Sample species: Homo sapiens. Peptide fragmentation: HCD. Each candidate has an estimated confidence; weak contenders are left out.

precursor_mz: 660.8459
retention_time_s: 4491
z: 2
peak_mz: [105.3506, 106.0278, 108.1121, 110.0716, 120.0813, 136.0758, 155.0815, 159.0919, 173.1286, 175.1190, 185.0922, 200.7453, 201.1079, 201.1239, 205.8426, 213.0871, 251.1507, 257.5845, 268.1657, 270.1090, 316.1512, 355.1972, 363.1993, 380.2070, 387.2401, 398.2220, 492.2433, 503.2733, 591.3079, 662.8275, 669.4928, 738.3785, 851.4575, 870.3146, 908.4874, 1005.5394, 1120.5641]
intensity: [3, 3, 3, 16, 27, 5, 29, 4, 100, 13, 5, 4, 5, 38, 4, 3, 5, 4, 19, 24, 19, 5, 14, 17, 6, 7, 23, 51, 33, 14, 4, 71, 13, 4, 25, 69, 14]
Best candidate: SLDPGLFVESTR
Chance of being right: 99%
Mods: none
Monoisotopic mass: 1319.6721 Da
Measured neutral mass: 1319.677 Da
Matched peaks:
  173.13 a2
  738.38 y6
  1005.54 y9
  503.27 y9^2+
  201.12 b2
  591.31 y5
  155.08 int PG
  120.08 immonium F
  908.49 y8
  270.11 int DPG
  492.24 y4
  268.17 int PGL
  316.15 b3
  363.20 y3
  1120.56 y10
  175.12 y1
  851.46 y7
  185.09 int DP-CO
  213.09 int DP